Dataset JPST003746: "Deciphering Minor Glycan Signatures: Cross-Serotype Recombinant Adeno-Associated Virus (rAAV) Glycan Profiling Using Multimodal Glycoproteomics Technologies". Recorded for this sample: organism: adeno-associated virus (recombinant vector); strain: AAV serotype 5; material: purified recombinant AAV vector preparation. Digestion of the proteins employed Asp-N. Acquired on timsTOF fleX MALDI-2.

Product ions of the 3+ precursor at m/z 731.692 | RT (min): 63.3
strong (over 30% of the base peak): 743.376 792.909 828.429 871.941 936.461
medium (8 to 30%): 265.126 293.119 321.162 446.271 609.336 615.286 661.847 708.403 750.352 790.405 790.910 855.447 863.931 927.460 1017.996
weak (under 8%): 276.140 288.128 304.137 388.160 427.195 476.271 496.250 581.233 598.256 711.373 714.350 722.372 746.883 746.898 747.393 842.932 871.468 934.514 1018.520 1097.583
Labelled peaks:
- 496.25: y4
- 609.34: y5 +L
- 708.40: y6 +V
- 871.47: y7 +Y
- 743.38: y13^2
- 792.91: y14^2 +V
- 828.43: y15^2 +A
- 871.94: y16^2 +S
- 936.46: y17^2 +E
- 1018.00: y18^2 +Y
- 1097.58: y9-NH3
- 927.46: y17-H2O^2
Matches:
* GTYESAVGNAESRYVLTGRY (99%)
Modified residues: none | Cleavages seen: 10 of 19 | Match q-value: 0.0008 | Observed mass: 2192.054 Da | Peptide ends: one end was not made by the enzyme